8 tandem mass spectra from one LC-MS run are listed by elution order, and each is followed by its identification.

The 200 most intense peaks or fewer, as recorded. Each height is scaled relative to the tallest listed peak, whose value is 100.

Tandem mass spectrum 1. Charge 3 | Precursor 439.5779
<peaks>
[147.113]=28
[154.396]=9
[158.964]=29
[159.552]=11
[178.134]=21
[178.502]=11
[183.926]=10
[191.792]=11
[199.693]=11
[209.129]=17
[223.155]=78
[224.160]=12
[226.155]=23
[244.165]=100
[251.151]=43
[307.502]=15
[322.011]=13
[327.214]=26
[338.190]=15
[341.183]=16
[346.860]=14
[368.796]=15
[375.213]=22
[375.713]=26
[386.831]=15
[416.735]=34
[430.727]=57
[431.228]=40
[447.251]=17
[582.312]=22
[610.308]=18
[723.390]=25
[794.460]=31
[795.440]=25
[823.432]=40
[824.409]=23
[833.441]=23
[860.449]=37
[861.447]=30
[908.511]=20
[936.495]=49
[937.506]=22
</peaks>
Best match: HLGRPNGQVNPK
Confidence: 0.85
Bond coverage: 5 of 11
Order taken from the database: H1-L2, G3-N6, G7-Q8, V9-N10
What each peak is: 147.113 -> y1, 223.155 -> a2, 224.160 -> a2 isotope, 226.155 -> y2-H2O, 244.165 -> y2, 251.151 -> b2, 327.214 -> int LGR, 338.190 -> b6++, 341.183 -> y3-NH3, 430.727 -> b8++, 431.228 -> b8++ isotope, 447.251 -> b4-NH3, 860.449 -> b8, 861.447 -> b8 isotope

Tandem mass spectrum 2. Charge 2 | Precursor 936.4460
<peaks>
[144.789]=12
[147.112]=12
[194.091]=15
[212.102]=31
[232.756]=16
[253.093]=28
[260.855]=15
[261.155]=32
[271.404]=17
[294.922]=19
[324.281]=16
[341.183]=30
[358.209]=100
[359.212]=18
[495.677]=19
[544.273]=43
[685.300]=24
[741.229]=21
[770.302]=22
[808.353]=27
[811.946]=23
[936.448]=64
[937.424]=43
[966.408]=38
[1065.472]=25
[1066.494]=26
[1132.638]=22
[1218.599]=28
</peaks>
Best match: EGLTHDSPEVYVGEPNK selected as M+1
Confidence: 0.90
Bond coverage: 7 of 16
Order taken from the database: E1-D6, S7-E9, Y11-V12, G13-E14
What each peak is: 147.112 -> y1, 212.102 -> int PN, 253.093 -> int HD, 261.155 -> y2, 341.183 -> y3-NH3, 358.209 -> y3, 359.212 -> y3 isotope, 544.273 -> y5, 966.408 -> b9, 1065.472 -> b10, 1218.599 -> y11

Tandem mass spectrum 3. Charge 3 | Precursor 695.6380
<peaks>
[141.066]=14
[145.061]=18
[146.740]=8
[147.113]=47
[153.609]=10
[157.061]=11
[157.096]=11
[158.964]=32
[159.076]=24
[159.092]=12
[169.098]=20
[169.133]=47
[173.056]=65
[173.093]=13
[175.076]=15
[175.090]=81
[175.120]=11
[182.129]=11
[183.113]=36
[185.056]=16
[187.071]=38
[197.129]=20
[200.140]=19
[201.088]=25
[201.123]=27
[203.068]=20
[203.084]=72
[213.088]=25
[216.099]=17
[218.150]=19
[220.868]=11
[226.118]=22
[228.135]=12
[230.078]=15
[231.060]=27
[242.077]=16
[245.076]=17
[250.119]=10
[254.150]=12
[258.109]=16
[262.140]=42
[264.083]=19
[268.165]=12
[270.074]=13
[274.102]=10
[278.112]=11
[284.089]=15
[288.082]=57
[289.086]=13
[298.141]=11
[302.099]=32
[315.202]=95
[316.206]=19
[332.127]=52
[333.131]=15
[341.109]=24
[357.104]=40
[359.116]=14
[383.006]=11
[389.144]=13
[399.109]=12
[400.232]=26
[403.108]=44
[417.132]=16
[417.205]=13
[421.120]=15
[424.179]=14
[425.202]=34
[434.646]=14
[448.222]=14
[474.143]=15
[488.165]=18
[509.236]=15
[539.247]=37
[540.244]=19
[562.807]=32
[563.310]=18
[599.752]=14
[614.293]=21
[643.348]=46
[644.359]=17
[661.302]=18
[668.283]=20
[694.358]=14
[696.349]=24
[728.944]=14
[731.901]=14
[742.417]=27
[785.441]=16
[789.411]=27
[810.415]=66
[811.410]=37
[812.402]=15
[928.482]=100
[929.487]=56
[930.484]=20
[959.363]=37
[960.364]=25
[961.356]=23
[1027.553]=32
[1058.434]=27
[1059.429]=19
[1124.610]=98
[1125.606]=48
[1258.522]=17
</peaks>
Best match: N[Deamidated]GDDAADEGDPVGEVGRDPAK
Confidence: 0.98
Bond coverage: 12 of 20
Order taken from the database: N1-G2, A6-D10, G13-E14, G16-D18
What each peak is: 145.061 -> a2, 147.113 -> y1, 173.056 -> b2, 200.140 -> y2-H2O, 201.123 -> y2-NH3, 218.150 -> y2, 254.150 -> int PVG, 258.109 -> int DAA, 270.074 -> b3-H2O, 288.082 -> b3, 289.086 -> b3 isotope, 302.099 -> int DDA, 315.202 -> y3, 316.206 -> y3 isotope, 403.108 -> b4, 474.143 -> b5, 562.807 -> y11++, 563.310 -> y11++ isotope, 643.348 -> y6, 742.417 -> y7, 928.482 -> y9, 929.487 -> y9 isotope, 930.484 -> y9 2nd isotope, 1027.553 -> y10, 1124.610 -> y11, 1125.606 -> y11 isotope

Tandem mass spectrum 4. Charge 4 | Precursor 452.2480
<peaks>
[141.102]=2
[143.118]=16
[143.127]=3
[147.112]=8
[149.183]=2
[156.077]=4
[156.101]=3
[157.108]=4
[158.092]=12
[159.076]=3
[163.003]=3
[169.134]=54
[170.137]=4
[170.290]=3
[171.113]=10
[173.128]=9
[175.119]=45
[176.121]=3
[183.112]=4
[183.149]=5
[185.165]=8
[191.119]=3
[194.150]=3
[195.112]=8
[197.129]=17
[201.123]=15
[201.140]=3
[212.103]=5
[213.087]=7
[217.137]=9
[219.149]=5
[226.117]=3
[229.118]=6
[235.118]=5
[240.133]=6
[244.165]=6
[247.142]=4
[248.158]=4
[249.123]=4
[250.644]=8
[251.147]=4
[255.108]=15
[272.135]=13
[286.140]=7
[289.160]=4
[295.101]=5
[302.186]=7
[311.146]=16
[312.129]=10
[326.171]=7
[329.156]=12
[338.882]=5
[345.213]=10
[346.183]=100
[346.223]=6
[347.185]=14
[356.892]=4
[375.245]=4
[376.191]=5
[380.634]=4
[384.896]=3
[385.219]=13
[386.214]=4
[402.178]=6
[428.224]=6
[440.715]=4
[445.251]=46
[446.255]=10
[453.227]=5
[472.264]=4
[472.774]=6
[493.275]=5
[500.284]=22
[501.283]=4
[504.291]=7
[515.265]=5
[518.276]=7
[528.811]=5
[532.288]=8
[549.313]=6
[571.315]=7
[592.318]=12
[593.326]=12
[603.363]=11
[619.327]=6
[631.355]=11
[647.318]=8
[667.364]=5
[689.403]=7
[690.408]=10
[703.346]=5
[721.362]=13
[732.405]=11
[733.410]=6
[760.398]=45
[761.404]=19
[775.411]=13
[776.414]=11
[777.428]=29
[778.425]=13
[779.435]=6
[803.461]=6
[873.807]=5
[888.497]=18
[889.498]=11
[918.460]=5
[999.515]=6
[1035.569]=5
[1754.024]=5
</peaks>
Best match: IDRFVEKPVEFVGNR selected as M+1
Confidence: 0.99
Bond coverage: 13 of 14
Order taken from the database: I1-D2
What each peak is: 157.108 -> y1-H2O, 158.092 -> y1-NH3, 169.134 -> int PV-CO, 170.137 -> int PV-CO isotope, 175.119 -> y1, 176.121 -> y1 isotope, 197.129 -> int PV, 201.123 -> a2, 219.149 -> int FV-CO, 229.118 -> b2, 247.142 -> int FV, 272.135 -> y2-NH3, 289.160 -> y2, 326.171 -> int PVE, 329.156 -> y3-NH3, 346.183 -> y3, 347.185 -> y3 isotope, 385.219 -> b3, 428.224 -> y4-NH3, 445.251 -> y4, 446.255 -> y4 isotope, 493.275 -> b8++, 504.291 -> a4, 515.265 -> b4-NH3, 532.288 -> b4, 592.318 -> y5, 593.326 -> y5 isotope, 603.363 -> a5, 631.355 -> b5, 703.346 -> y6-H2O, 721.362 -> y6, 732.405 -> a6, 733.410 -> a6 isotope, 760.398 -> b6, 761.404 -> b6 isotope, 888.497 -> b7, 889.498 -> b7 isotope

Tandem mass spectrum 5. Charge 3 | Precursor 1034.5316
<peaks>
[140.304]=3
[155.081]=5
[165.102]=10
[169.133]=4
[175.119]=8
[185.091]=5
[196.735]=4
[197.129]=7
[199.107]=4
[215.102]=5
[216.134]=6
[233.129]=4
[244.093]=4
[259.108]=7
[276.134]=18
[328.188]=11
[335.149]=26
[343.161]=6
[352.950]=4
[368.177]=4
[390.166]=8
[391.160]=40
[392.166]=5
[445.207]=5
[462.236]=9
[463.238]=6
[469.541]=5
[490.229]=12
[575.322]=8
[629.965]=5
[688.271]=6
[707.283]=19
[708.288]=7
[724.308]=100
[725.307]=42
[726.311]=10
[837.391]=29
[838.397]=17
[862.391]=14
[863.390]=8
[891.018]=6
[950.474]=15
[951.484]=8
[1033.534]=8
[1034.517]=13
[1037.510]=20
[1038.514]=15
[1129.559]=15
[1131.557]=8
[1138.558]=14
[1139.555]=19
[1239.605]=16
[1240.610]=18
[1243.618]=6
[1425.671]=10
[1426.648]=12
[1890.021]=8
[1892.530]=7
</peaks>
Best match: FQDVLISKPTLTETTGETTSLLPYEC[Carbamidomethyl]R selected as M+2
Confidence: 0.90
Bond coverage: 12 of 26
Order taken from the database: F1-Q2, L5-T15, G16-E17, P23-E25
What each peak is: 175.119 -> y1, 199.107 -> int PT, 215.102 -> int DV, 216.134 -> int SK, 244.093 -> int QD, 259.108 -> b2-NH3, 276.134 -> b2, 328.188 -> int DVL, 335.149 -> y2, 343.161 -> int QDV, 390.166 -> int PYE, 391.160 -> b3, 392.166 -> b3 isotope, 462.236 -> a4, 490.229 -> b4, 707.283 -> y5-NH3, 708.288 -> y5-NH3 isotope, 724.308 -> y5, 725.307 -> y5 isotope, 726.311 -> y5 2nd isotope, 837.391 -> y6, 838.397 -> y6 isotope, 950.474 -> y7, 951.484 -> y7 isotope, 1037.510 -> y8, 1038.514 -> y8 isotope, 1138.558 -> y9, 1139.555 -> y9 isotope, 1239.605 -> y10, 1240.610 -> y22-NH3++, 1425.671 -> y12

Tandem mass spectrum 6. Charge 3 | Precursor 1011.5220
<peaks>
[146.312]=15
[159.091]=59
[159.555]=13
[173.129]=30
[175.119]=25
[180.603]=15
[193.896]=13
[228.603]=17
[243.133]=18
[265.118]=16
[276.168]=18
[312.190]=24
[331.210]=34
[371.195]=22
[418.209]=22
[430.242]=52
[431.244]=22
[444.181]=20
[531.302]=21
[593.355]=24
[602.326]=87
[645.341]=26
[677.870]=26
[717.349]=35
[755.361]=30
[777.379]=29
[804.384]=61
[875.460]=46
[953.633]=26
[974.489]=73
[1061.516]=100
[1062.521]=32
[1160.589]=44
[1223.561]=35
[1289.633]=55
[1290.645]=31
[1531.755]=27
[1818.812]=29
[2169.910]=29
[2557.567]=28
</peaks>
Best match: TVFKADNVPITWEQIEVSGLSDATPTGR selected as M+1
Confidence: 0.90
Bond coverage: 10 of 27
Order taken from the database: T1-V8, P9-I15, G19-L20, A23-T24, P25-G27
What each peak is: 159.091 -> Imm-W, 173.129 -> a2, 175.119 -> y1, 243.133 -> int IE, 276.168 -> int FK, 312.190 -> int PIT, 430.242 -> y4, 431.244 -> y4 isotope, 602.326 -> y6, 717.349 -> y7, 804.384 -> y8, 875.460 -> b8, 974.489 -> y10, 1061.516 -> y11, 1062.521 -> y11 isotope, 1160.589 -> y12, 1289.633 -> y13, 1290.645 -> y13 isotope

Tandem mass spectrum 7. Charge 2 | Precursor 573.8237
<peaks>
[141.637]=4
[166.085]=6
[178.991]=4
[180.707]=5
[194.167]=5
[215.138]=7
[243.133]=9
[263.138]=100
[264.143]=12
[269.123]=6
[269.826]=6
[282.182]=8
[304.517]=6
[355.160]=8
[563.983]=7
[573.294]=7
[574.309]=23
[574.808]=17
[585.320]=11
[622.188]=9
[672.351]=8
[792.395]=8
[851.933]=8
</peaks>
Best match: DKELVSLVPF
Confidence: 0.85
Bond coverage: 4 of 9
Order taken from the database: D1-V5, L7-V8
What each peak is: 166.085 -> y1, 215.138 -> int EL-CO, 243.133 -> int EL, 263.138 -> y2, 264.143 -> y2 isotope, 355.160 -> b3-H2O, 585.320 -> b5, 672.351 -> b6

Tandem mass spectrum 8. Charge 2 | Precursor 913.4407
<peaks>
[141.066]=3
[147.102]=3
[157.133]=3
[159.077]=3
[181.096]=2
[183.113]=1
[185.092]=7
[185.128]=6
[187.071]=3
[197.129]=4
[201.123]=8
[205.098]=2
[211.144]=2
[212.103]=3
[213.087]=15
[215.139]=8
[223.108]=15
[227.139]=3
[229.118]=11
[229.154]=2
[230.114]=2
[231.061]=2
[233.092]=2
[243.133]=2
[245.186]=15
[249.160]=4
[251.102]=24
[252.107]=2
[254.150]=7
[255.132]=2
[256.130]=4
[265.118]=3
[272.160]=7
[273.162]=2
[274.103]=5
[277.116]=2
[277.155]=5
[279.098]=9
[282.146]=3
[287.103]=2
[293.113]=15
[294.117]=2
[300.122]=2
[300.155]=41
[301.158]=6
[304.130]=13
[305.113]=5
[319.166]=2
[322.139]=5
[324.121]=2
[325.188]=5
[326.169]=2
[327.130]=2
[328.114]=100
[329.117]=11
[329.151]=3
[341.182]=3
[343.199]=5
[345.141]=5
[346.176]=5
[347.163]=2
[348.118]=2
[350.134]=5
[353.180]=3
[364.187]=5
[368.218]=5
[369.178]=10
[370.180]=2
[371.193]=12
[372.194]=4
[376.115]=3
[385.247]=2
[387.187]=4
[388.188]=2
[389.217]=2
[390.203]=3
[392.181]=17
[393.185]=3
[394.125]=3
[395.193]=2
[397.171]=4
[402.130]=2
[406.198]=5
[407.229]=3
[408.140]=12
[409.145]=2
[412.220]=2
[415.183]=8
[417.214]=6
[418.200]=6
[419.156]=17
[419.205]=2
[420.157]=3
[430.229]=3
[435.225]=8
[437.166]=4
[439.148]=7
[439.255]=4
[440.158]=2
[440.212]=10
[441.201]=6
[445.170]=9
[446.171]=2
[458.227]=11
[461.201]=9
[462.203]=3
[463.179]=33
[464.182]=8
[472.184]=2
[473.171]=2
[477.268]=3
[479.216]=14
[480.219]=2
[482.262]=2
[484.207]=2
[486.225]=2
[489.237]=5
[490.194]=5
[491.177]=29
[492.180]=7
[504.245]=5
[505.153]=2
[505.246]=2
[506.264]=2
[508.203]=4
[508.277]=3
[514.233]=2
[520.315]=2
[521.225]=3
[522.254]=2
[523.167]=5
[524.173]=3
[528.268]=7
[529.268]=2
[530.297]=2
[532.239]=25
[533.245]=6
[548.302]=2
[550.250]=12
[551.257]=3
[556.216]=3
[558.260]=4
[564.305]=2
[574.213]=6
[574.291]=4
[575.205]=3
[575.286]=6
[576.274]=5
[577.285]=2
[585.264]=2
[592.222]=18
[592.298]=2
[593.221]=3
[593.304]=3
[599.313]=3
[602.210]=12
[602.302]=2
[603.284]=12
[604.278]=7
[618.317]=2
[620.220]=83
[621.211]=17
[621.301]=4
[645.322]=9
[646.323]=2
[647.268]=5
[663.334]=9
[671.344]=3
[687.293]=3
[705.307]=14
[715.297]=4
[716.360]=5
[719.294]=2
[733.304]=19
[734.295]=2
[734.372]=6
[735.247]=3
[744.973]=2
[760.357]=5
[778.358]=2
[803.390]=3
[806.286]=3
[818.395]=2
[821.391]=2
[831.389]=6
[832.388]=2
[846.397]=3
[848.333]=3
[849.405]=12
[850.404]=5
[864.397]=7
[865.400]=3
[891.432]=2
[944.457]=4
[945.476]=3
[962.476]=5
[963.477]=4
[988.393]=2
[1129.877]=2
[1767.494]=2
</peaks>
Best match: ADLASYLDIPDDYEIL
Confidence: 0.99
Bond coverage: 8 of 15
Order taken from the database: A1-D2, Y6-L7, P10-E14
What each peak is: 159.077 -> a2, 187.071 -> b2, 245.186 -> y2, 272.160 -> a3, 273.162 -> a3 isotope, 282.146 -> b3-H2O, 300.155 -> b3, 301.158 -> b3 isotope, 343.199 -> a4, 353.180 -> b4-H2O, 371.193 -> b4, 372.194 -> b4 isotope, 430.229 -> a5, 440.212 -> b5-H2O, 458.227 -> b5, 603.284 -> b6-H2O, 716.360 -> b7-H2O, 734.372 -> b7, 831.389 -> b8-H2O, 832.388 -> b8-H2O isotope, 849.405 -> b8, 850.404 -> b8 isotope, 864.397 -> y7, 865.400 -> y7 isotope, 962.476 -> b9, 963.477 -> b9 isotope

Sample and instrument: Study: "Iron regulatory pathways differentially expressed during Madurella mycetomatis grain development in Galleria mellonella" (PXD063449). The sample derives from Madurella mycetomatis. Mycelia grown 7 days in iron-deplete medium, ground in liquid nitrogen, SDS lysis, FASP tryptic digest; 250 ng peptides on Dionex RSLCnano with Q Exactive, 2 h 13 min gradient, Top15 DDA; Proteome Discoverer search. Experimental condition: strain: MM55; material: mycelia; treatment: iron limitation; time: 7 days; medium: iron-deplete yeast nitrogen base with glucose and glutamine, pH 6.5; extract: SDS lysate, FASP tryptic digest. Protease used: trypsin. The spectra come from Q Exactive, and fragmentation was by HCD.